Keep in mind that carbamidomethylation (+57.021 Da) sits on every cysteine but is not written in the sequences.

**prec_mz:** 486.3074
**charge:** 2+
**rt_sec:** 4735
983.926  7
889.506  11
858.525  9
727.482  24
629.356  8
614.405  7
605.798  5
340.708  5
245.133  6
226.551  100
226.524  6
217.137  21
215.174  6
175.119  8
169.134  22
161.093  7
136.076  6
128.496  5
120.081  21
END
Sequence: IMLVNLLR - 0.99
Bonds covered: 4 of 7
Neutral mass: 970.600 Da
What each peak is: y1 at 175.119 | a2 at 217.137 | b2 at 245.133 | y5 at 614.405 | y6 at 727.482 | y7 at 858.525

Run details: Organism(s): Fomitopsis pinicola. Proteins were proteolysed with trypsin. Mass spectrometer: Orbitrap Exploris 480.